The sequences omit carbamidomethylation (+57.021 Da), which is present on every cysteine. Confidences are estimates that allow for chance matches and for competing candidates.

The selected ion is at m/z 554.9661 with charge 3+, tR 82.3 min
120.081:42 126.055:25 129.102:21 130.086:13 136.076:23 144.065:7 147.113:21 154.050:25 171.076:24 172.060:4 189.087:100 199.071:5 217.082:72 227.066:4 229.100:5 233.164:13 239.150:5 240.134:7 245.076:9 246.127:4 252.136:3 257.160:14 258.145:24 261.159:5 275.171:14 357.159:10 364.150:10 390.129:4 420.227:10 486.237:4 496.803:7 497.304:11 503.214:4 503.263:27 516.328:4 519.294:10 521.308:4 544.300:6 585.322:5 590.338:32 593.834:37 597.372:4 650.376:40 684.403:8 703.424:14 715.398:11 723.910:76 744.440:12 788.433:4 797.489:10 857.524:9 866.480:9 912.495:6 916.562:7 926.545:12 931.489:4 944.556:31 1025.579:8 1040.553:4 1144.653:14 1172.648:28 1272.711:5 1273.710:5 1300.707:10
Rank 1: SEFIVRVELSPMQK
Match confidence: 99%
Mods: none; Monoisotopic mass: 1661.8811 Da; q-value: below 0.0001; Protein's organism: Trichoplusia ni; Neutral mass: 1661.876 Da
What each peak is: 189.087 is a2; 723.910 is y12²⁺; 217.082 is b2; 120.081 is immonium F; 650.376 is y11²⁺; 593.834 is y10²⁺; 503.263 is y4; 258.145 is y2-NH3; 147.113 is y1; 129.102 is y1-H2O; 275.171 is y2; 257.160 is y2-H2O; 130.086 is y1-NH3; 233.164 is int FI-CO; 715.398 is y12-NH3²⁺; 357.159 is int PMQ; 364.150 is b3; 544.300 is y9²⁺; 229.100 is int PM; 199.071 is b2-H2O; 261.159 is int FI; 585.322 is y10-NH3²⁺; 788.433 is y13²⁺; 486.237 is y4-NH3; 516.328 is int FIVR; 931.489 is y8; 252.136 is y4²⁺

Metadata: Sample source (organism): Trichoplusia ni. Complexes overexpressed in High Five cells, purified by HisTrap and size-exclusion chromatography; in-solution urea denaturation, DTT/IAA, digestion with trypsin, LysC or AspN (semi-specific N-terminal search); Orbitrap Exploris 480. Conditions of this sample: strain: High Five cells; material: purified recombinant human UBR4/KCMF1/CALM1 complex with copurified insect proteins; extract: HisTrap affinity and size-exclusion purification. Enzyme used for proteolysis: trypsin. MS instrument: Orbitrap Exploris 480 | fragmentation: HCD.